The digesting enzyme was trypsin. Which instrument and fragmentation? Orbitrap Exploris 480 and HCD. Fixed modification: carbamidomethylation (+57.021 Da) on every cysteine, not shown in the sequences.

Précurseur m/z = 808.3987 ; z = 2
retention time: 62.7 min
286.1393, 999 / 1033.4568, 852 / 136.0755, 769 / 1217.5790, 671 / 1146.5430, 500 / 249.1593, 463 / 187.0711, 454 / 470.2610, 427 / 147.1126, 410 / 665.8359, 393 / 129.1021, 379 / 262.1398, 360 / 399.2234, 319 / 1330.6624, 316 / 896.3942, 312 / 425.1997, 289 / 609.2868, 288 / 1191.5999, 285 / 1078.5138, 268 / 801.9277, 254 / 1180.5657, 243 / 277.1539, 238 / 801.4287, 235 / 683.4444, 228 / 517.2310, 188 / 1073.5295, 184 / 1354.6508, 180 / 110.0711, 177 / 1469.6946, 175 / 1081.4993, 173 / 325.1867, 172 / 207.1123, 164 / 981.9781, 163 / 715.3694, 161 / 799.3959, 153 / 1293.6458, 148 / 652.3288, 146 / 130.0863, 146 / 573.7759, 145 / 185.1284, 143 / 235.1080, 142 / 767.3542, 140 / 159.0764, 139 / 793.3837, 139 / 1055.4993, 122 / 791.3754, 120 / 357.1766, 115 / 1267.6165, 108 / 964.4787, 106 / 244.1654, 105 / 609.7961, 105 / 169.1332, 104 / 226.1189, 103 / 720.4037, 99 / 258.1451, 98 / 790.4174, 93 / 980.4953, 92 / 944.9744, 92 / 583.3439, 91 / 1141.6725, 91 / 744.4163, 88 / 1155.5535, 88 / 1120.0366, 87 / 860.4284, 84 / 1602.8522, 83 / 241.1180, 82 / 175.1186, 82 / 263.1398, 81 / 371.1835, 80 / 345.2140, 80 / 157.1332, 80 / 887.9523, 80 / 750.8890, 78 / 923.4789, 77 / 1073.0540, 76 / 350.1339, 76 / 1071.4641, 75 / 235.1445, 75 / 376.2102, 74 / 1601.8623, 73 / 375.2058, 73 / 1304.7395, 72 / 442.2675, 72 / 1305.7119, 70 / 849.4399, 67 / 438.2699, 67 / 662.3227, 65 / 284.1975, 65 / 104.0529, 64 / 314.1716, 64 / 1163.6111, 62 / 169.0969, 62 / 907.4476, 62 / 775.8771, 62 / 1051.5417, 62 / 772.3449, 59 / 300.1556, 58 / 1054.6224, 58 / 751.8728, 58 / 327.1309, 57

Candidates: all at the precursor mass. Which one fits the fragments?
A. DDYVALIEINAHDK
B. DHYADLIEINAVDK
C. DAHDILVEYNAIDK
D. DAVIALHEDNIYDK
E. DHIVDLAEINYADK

Answer: D
A count of matched b and y ions gives 5 for A, 5 for B, 7 for C, 28 for D and 5 for E.

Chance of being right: 99%
Peak annotations:
| m/z | ion |
|---|---|
| 286.14 | b(3) |
| 1033.46 | y(8) |
| 136.08 | immonium Y |
| 1217.58 | y(10) |
| 1146.54 | y(9) |
| 249.16 | int IY-CO |
| 187.07 | b(2) |
| 470.26 | b(5) |
| 147.11 | y(1) |
| 665.84 | y(11)^2 |
| 129.10 | y(1)-H2O |
| 262.14 | y(2) |
| 399.22 | b(4) |
| 1330.66 | y(11) |
| 896.39 | y(7) |
| 425.20 | y(3) |
| 609.29 | y(10)^2 |
| 1191.60 | b(11) |
| 1078.51 | b(10) |
| 277.15 | int IY |
| 517.23 | y(8)^2 |
| 1354.65 | b(12) |
| 110.07 | immonium H |
| 1469.69 | b(13) |
| 715.37 | y(12)^2 |
| 799.40 | prec-H2O^2 |
| 652.33 | y(5) |
| 130.09 | y(1)-NH3 |
| 573.78 | y(9)^2 |
| 185.13 | int IA |
| 767.35 | y(6) |
| 159.08 | a(2) |
| 964.48 | b(9) |
| 720.40 | b(7) |
| 258.15 | a(3) |
| 583.34 | b(6) |
| 157.13 | int IA-CO |
| 750.89 | y(13)^2 |
| 442.27 | a(5) |
| 849.44 | b(8) |
| 284.20 | int AVI |
| 1163.61 | a(11) |